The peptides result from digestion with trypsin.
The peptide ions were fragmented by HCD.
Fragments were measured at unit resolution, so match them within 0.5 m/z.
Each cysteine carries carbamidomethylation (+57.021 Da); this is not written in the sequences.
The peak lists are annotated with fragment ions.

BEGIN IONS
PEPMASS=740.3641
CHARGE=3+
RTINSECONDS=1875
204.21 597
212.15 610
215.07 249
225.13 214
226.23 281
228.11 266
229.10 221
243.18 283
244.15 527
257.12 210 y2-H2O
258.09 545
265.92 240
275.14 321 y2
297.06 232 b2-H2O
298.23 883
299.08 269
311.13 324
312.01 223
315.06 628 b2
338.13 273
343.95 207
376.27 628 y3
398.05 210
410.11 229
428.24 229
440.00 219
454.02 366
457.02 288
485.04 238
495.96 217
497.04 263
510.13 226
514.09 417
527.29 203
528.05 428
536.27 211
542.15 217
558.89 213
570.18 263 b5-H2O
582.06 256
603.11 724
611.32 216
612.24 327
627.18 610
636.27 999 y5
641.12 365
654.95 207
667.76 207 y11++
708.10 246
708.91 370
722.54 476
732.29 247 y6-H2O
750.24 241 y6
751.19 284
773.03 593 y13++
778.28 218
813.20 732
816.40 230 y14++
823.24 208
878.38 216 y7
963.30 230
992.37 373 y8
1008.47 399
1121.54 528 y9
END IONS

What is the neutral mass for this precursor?
2218.070 Da [(m/z − 1.00728) × 3].

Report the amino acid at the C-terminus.
Lysine, symbol K.

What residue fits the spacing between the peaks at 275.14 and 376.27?
The interval measures 101.13 and matches threonine (T), residue mass 101.05.

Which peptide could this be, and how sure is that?
WQEGSSPNVLENKNPYTQK
ID confidence: 0.99
Other candidates: none

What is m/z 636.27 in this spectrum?
The identity of the m/z 636.27 peak is y5: the last 5 residues (PYTQK), charge 1+.

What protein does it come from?
Benzaldehyde dehydrogenase YfmT (yfmT, O06478), residues 16 to 34.

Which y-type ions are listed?
y2, y3, y5, y6, y7, y8, y9, y11, y13 and y14.

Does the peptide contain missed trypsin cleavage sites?
1: after K13.